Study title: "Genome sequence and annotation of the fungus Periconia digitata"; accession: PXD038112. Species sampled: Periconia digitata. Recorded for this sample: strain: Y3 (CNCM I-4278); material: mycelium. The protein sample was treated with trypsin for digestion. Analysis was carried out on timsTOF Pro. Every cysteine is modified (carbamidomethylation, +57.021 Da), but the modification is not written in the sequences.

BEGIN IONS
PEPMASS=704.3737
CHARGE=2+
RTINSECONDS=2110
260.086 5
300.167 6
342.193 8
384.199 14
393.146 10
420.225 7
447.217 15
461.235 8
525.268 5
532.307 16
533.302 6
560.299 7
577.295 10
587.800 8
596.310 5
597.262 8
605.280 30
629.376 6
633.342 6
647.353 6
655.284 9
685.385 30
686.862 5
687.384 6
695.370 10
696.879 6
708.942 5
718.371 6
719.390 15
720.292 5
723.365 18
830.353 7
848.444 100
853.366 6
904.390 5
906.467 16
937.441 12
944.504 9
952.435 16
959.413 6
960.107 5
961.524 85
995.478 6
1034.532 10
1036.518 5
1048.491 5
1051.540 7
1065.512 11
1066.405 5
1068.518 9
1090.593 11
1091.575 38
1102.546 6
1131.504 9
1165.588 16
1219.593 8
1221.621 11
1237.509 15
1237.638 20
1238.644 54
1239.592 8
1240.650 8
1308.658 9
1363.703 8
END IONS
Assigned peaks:
ion	m/z
y(6)	685.39
y(7)	848.44
y(8)	961.52
y(9)	1090.59
y(10)	1237.64
y(11)	1308.66
b(4)	447.22
b(5)	560.30
b(6)	723.37
b(8)	952.44
b(9)	1065.51
y(8)-NH3	944.50
b(3)-H2O	300.17
b(9)-NH3	1048.49
a(5)	532.31
prec-H2O++	695.37
internal AFEL	461.24
Ranked matches:
#1 VAFELYNDIVPK [secure, 99%]
Elemental formula: C67H102N14O19
Intensity explained: 44%
Source protein: peptidylprolyl isomerase (PDIGIT_LOCUS15619, A0A9W4XZF4)
Protein positions: 48-59
Measured neutral mass: 1406.733 Da
Residues the ladder does not order: N7-D8, V10-K12